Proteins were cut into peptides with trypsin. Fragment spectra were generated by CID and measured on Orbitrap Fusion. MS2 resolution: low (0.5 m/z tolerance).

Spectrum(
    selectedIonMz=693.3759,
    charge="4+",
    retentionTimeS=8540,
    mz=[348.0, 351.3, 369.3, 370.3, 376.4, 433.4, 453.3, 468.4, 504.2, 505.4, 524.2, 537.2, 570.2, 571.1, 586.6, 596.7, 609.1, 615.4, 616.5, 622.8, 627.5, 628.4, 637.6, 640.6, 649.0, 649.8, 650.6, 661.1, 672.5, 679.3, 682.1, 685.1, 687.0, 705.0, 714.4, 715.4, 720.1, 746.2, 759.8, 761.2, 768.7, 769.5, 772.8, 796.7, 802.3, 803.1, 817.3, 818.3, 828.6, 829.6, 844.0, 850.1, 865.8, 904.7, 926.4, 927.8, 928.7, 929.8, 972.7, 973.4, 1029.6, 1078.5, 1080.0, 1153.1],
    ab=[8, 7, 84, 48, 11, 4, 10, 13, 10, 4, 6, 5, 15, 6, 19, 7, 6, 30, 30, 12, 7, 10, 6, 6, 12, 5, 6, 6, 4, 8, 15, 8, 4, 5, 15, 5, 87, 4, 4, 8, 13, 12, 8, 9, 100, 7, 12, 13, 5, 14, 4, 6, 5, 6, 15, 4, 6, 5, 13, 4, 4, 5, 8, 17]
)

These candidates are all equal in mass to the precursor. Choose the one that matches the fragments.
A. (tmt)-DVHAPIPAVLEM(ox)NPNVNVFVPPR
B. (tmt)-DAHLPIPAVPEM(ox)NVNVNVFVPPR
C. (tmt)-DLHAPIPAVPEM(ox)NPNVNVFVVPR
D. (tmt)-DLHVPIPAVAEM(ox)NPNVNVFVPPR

D = (tmt)-DLHVPIPAVAEM(ox)NPNVNVFVPPR.

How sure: near certain
Matched peaks: 369.3 [y(3)]; 468.4 [y(4)]; 615.4 [y(5)]; 714.4 [y(6)]; 828.6 [y(7)]; 570.2 [y(10)++]; 850.1 [y(15)++]; 348.0 [b(4)++]; 904.7 [b(6)]; 453.3 [b(6)++]; 586.6 [b(9)++]; 817.3 [b(13)++]; 865.8 [b(14)++]; 1078.5 [b(18)++]; 351.3 [y(3)-H2O]; 715.4 [y(6) isotope]